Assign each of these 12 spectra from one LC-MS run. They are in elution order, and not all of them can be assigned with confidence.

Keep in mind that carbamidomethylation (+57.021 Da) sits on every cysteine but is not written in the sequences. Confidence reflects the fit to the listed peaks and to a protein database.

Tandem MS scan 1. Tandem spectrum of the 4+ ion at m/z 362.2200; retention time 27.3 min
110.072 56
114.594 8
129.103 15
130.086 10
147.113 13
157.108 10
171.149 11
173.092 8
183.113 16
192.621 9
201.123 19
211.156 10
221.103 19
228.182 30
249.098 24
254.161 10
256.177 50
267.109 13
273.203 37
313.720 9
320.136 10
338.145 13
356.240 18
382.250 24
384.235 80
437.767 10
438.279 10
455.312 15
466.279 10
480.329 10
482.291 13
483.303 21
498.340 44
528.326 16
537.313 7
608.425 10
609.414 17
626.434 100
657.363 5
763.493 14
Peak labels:
147.113: y1
626.434: y5
313.720: y5++
763.493: y6
382.250: y6++
482.291: y8++
256.177: b2
384.235: b3
192.621: b3++
483.303: b4
129.103: y1-H2O
130.086: y1-NH3
609.414: y5-NH3
437.767: y7-H2O++
466.279: b4-NH3
537.313: b5-NH3
228.182: a2
356.240: a3
249.098: internal EH-H2O
254.161: internal PR
267.109: internal EH
320.136: internal AEH-H2O
338.145: internal AEH
480.329: internal PRLL
110.072: immonium H
Best candidate: RVQVAEHPRLLK
Estimated probability: 90%
Mods: none
Monoisotopic mass: 1444.8627 Da
Bond coverage: 6 of 11
Stretches of unproven order: R1-V2, A5-E6, P8-L11

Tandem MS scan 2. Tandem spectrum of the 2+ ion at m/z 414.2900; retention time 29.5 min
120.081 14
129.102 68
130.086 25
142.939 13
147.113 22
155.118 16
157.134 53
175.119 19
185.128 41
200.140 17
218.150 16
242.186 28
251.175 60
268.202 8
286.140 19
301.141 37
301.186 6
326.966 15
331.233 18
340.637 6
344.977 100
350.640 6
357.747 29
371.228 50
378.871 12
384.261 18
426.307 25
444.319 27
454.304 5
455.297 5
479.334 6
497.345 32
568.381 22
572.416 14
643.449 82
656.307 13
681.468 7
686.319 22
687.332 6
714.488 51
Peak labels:
147.113: y1
218.150: y2
331.233: y3
444.319: y4
572.416: y5
643.449: y6
714.488: y7
357.747: y7++
185.128: b2
384.261: b4
497.345: b5
681.468: b7
129.102: y1-H2O
130.086: y1-NH3
200.140: y2-H2O
426.307: y4-H2O
479.334: b5-H2O
157.134: a2
242.186: internal KL
Best candidate: LAAKLLAK
Estimated probability: 99%
Mods: none
Monoisotopic mass: 826.5640 Da
Bond coverage: 7 of 7
Stretches of unproven order: none

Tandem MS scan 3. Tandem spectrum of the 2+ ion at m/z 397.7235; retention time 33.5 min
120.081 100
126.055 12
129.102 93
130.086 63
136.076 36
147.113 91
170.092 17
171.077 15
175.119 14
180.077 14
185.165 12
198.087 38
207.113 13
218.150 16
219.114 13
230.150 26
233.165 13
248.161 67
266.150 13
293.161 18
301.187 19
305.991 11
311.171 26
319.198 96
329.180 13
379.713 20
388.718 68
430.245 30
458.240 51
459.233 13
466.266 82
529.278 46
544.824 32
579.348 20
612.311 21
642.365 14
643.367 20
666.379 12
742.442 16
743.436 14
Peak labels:
147.113: y1
248.161: y2
319.198: y3
466.266: y4
579.348: y5
666.379: y6
329.180: b3
129.102: y1-H2O
130.086: y1-NH3
230.150: y2-H2O
198.087: b2-H2O
311.171: b3-H2O
458.240: b4-H2O
529.278: b5-H2O
301.187: a3
388.718: prec-H2O++
219.114: internal FA
120.081: immonium F
Best candidate: QSLFATK
Estimated probability: 99%
Mods: none
Monoisotopic mass: 793.4334 Da
Bond coverage: 6 of 6
Stretches of unproven order: none

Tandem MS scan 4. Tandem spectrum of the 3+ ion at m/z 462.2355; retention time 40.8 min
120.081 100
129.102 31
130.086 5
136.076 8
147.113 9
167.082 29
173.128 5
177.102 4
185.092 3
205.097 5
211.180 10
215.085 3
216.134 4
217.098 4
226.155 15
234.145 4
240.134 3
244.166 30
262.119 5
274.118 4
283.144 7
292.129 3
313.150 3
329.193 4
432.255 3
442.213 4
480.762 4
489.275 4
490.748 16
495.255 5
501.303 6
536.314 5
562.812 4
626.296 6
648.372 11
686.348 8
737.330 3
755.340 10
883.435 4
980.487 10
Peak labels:
147.113: y1
244.166: y2
501.303: y5
648.372: y6
432.255: y8++
489.275: y9++
562.812: y10++
737.330: b6
129.102: y1-H2O
130.086: y1-NH3
226.155: y2-H2O
480.762: y9-NH3++
177.102: internal FG-CO
205.097: internal FG
216.134: internal SK
262.119: internal FN
274.118: internal FGS-H2O
292.129: internal FGS
120.081: immonium F
Best candidate: EMFNSKFGSIPK
Estimated probability: 99%
Mods: none
Monoisotopic mass: 1383.6857 Da
Bond coverage: 7 of 11
Stretches of unproven order: E1-M2, S5-K6, G8-I10

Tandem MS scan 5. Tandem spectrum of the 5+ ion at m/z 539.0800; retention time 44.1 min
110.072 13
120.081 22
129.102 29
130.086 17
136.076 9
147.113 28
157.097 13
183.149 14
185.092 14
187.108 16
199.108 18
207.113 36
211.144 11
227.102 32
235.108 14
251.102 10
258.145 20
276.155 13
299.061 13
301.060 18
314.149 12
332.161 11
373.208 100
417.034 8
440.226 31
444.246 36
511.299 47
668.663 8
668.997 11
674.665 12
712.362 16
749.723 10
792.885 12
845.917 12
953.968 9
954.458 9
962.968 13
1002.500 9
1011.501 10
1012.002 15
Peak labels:
147.113: y1
276.155: y2
373.208: y3
187.108: y3++
444.246: y4
792.885: y14++
749.723: y20+++
211.144: b2
712.362: b19+++
129.102: y1-H2O
130.086: y1-NH3
258.145: y2-H2O
183.149: a2
157.097: internal PS-CO
185.092: internal PS
199.108: internal PE-CO
207.113: internal SF-CO
227.102: internal PE
235.108: internal SF
314.149: internal PSF-H2O
332.161: internal PSF
110.072: immonium H
120.081: immonium F
136.076: immonium Y
Best candidate: LPSFLANVHKAYYQRSDGSLAPEK
Estimated probability: 90%
Mods: none
Monoisotopic mass: 2690.3816 Da
Bond coverage: 8 of 23
Stretches of unproven order: L1-P2, S3-F4, L5-K10, A11-S19

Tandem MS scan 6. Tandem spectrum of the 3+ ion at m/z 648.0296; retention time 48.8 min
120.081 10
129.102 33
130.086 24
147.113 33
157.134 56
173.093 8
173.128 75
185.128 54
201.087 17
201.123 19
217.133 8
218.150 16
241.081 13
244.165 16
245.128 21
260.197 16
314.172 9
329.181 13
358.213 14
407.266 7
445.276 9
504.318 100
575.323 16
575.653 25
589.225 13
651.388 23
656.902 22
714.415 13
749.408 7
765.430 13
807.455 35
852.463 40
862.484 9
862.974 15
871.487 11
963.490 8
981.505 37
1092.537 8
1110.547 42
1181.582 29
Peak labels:
147.113: y1
218.150: y2
445.276: y4
656.902: y11++
714.415: y12++
807.455: y13++
871.487: y14++
201.123: b2
329.181: b3
749.408: b12++
862.974: b14++
129.102: y1-H2O
130.086: y1-NH3
862.484: y14-H2O++
173.128: a2
Best candidate: SLQWDKVLRLEEVQAK
Estimated probability: 90%
Mods: none
Monoisotopic mass: 1941.0684 Da
Bond coverage: 7 of 15
Stretches of unproven order: S1-L2, K6-E12, V13-Q14

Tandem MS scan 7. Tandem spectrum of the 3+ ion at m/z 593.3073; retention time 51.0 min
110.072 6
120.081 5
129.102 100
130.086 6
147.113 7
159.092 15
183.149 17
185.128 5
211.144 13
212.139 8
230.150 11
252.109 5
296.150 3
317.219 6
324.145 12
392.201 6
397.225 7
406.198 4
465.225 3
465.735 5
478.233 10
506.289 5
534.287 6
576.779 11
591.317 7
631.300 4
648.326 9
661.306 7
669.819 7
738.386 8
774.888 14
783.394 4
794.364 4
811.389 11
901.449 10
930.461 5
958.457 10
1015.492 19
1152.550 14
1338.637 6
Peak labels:
147.113: y1
317.219: y3
1015.492: y8
1152.550: y9
576.779: y9++
1338.637: y10
669.819: y10++
774.888: y12++
230.150: b2
129.102: y1-H2O
130.086: y1-NH3
661.306: y10-NH3++
212.139: b2-H2O
397.225: internal PLW
534.287: internal PLWH
110.072: immonium H
120.081: immonium F
159.092: immonium W
Best candidate: TKPLWHN[Deamidated]YFLCGLK
Estimated probability: 90%
Mods: deamidation on N7
Monoisotopic mass: 1776.9021 Da
Bond coverage: 6 of 13
Stretches of unproven order: T1-K2, P3-L4, N7-C11, G12-L13

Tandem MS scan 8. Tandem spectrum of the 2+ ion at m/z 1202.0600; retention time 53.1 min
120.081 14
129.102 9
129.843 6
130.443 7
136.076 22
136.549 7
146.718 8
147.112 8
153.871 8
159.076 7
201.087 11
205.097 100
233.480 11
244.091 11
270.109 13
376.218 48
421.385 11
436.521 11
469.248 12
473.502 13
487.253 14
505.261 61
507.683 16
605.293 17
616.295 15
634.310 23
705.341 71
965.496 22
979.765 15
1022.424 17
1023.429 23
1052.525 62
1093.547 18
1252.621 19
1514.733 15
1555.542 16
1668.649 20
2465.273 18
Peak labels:
147.112: y1
376.218: y4
505.261: y5
634.310: y6
705.341: y7
965.496: y9
1052.525: y10
1252.621: y12
129.102: y1-H2O
487.253: y5-H2O
616.295: y6-H2O
159.076: internal GT
201.087: internal AE
244.091: internal DQ
120.081: immonium F
136.076: immonium Y
Best candidate: [Acetyl]-YIGTEGGGMDQSISFLAEEGTAK
Estimated probability: 90%
Mods: acetylation on the N-terminus
Monoisotopic mass: 2402.0948 Da
Bond coverage: 8 of 22
Stretches of unproven order: Y1-Q11, S12-I13, F15-L16, G20-A22

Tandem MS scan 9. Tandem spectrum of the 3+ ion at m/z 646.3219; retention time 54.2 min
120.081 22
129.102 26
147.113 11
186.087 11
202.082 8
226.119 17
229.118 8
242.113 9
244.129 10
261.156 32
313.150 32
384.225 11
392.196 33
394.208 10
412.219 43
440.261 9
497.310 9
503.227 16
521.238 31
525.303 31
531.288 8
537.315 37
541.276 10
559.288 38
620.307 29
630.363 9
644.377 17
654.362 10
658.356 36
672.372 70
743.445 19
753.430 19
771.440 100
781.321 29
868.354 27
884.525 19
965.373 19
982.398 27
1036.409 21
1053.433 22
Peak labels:
147.113: y1
261.156: y2
392.196: y3
521.238: y4
620.307: y5
982.398: y8
1053.433: y9
525.303: b6
672.372: b7
771.440: b8
884.525: b9
129.102: y1-H2O
244.129: y2-NH3
503.227: y4-H2O
965.373: y8-NH3
1036.409: y9-NH3
654.362: b7-H2O
753.430: b8-H2O
497.310: a6
644.377: a7
743.445: a8
229.118: internal VE
242.113: internal PSG
313.150: internal PSGA
412.219: internal PSGAV
559.288: internal PSGAVF
120.081: immonium F
Best candidate: LPSGAVFVIAN[Deamidated]SCVEMNK
Estimated probability: 99%
Mods: deamidation on N11
Monoisotopic mass: 1935.9434 Da
Bond coverage: 10 of 17
Stretches of unproven order: L1-V6, N11-C13

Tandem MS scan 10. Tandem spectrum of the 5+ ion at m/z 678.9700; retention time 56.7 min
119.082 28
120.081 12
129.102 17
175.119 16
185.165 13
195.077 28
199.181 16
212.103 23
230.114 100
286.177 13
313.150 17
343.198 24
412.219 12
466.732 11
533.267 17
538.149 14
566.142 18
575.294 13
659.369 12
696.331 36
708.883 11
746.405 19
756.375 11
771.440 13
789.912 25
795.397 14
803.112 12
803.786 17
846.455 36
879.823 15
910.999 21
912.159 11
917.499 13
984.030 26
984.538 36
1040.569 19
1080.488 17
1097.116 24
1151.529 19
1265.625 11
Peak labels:
175.119: y1
533.267: y5
696.331: y6
795.397: y7
466.732: y8++
789.912: y13++
846.455: y14++
984.030: y16++
1040.569: y17++
1097.116: y18++
803.112: y20+++
917.499: y23+++
230.114: b2
343.198: b3
212.103: b2-H2O
313.150: internal PNT
412.219: internal LSPN
120.081: immonium F
984.538: y16++ M+1
Best candidate: TQILSPNTQDVLIFKLYQRAKHVYSEAAR as its M+1 isotope
Estimated probability: 40%
Alternative assignments: TQILSPN[Deamidated]TQDVLIFKLYQRAKHVYSEAAR - 30%; TQILSPNTQ[Deamidated]DVLIFKLYQRAKHVYSEAAR - 20%

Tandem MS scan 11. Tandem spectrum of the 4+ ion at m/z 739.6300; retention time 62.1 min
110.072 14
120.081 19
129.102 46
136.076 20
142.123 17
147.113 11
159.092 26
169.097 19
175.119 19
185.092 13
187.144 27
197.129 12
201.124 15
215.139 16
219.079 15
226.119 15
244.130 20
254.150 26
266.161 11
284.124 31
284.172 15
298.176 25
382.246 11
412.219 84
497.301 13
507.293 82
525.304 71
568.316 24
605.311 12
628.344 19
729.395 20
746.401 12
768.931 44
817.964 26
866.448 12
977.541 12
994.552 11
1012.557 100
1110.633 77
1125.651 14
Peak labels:
147.113: y1
284.172: y2
568.316: y5
1012.557: y9
1125.651: y10
768.931: y14++
129.102: y1-H2O
266.161: y2-H2O
994.552: y9-H2O
284.124: internal PAD
298.176: internal LPS
412.219: internal PADK
525.304: internal PADKL
110.072: immonium H
120.081: immonium F
159.092: immonium W
Best candidate: [Acetyl]-LTGAGWGGCTVSMVPADKLPSFLANVHK
Estimated probability: 60%

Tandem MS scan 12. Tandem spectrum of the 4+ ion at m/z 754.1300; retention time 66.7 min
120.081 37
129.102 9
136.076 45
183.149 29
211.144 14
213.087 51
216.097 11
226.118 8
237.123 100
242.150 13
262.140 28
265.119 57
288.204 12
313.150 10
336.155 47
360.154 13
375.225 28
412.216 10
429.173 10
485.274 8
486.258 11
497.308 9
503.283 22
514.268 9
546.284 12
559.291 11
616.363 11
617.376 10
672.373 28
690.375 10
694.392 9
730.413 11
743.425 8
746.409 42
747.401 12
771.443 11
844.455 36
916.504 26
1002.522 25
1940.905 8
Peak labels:
262.140: y2
375.225: y3
503.283: y4
616.363: y5
730.413: y6
844.455: y7
1002.522: y9
265.119: b2
336.155: b3
690.375: b6
129.102: y1-H2O
485.274: y4-H2O
486.258: y4-NH3
559.291: b5-H2O
672.373: b6-H2O
237.123: a2
183.149: internal PL-CO
211.144: internal PL
213.087: internal PD
216.097: internal NT
242.150: internal LQ
313.150: internal TNP
360.154: internal PDF
120.081: immonium F
136.076: immonium Y
Best candidate: TYALQLANTNPLYPDFSTSANNIQIDK as its M+1 isotope
Estimated probability: 90%
Mods: none
Monoisotopic mass: 3011.4876 Da
Bond coverage: 10 of 26
Stretches of unproven order: T1-Y2, L4-L6, A7-T18, S19-A20, D26-K27

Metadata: The biological source of the sample is Homo sapiens. The proteins had been digested by trypsin. The spectra were recorded with HCD fragmentation.